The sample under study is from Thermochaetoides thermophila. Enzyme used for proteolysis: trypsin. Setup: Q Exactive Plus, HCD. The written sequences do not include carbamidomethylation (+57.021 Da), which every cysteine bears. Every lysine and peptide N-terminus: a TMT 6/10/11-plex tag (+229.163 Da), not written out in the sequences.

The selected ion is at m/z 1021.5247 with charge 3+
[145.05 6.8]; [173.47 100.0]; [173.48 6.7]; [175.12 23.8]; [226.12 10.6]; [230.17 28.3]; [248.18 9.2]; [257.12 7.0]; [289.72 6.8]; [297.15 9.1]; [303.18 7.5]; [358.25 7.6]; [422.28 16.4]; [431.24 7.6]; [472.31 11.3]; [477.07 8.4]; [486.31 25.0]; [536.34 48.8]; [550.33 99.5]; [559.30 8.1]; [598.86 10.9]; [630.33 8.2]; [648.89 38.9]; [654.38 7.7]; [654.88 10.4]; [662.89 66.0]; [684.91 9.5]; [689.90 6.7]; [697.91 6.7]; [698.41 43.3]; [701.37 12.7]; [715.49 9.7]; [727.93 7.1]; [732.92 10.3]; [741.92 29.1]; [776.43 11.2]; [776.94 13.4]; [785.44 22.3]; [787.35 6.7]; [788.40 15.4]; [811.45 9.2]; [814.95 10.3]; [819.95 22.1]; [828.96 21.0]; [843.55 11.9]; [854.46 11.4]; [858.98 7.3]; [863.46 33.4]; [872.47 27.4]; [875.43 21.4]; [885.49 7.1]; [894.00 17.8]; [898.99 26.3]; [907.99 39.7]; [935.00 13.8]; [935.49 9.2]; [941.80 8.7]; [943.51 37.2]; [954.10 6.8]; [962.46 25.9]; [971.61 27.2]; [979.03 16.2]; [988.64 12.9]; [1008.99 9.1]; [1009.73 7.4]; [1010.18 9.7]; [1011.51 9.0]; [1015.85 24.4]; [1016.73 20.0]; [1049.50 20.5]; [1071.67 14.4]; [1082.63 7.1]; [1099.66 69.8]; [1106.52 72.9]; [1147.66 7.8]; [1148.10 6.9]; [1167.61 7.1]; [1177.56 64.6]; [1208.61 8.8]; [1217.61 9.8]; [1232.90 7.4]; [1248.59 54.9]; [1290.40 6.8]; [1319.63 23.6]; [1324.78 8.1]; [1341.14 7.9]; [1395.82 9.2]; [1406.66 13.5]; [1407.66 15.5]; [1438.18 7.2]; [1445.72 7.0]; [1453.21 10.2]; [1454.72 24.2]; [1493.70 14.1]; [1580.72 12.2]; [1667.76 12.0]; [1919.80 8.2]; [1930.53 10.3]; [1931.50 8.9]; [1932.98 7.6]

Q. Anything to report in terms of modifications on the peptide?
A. None to report.

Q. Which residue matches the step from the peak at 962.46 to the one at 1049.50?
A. Between the peaks lies a gap of 87.04, matching serine (S), for which the residue mass is 87.03.

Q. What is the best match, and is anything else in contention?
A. QKQQQPQASSSSAAAGSSSSAAQQQR
ID confidence: almost certain

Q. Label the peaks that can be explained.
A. 175.12 y1, 226.12 internal QP, 230.17 cleaved tag, 257.12 internal QQ, 297.15 internal PQA, 303.18 y2, 358.25 b2^2, 422.28 b3^2, 431.24 y3, 486.31 b4^2, 550.33 b5^2, 559.30 y4, 598.86 b6^2, 630.33 y5, 654.38 b7-17^2, 654.88 b7-17^2 M+1, 662.89 b7^2, 689.90 b8-17^2, 698.41 b8^2, 701.37 y6, 715.49 b2, 732.92 b9-18^2, 741.92 b9^2, 776.43 b10-18^2, 776.94 b10-18^2 M+1, 785.44 b10^2, 788.40 y7, 819.95 b11-18^2, 828.96 b11^2, 843.55 b3, 863.46 b12-18^2, 872.47 b12^2, 875.43 y8, 898.99 b13-18^2, 907.99 b13^2, 935.00 b14-17^2, 943.51 b14^2, 962.46 y9, 971.61 b4, 979.03 b15^2, 1015.85 precursor-17^3, 1049.50 y10, 1071.67 a5, 1082.63 b5-17, 1099.66 b5, 1106.52 y11, 1177.56 y12, 1208.61 b21-17^2, 1248.59 y13, 1319.63 y14, 1324.78 b7, 1395.82 b8, 1406.66 y15, 1407.66 y15 M+1, 1493.70 y16, 1580.72 y17, 1667.76 y18

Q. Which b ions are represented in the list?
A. b2, b3, b4, b5, b6, b7, b8, b9, b10, b11, b12, b13, b14 and b15.

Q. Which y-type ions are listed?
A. y1, y2, y3, y4, y5, y6, y7, y8, y9, y10, y11, y12, y13, y14, y15, y16, y17 and y18.

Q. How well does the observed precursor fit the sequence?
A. Since the calculated m/z is 1021.5254, the error works out to -0.6 ppm.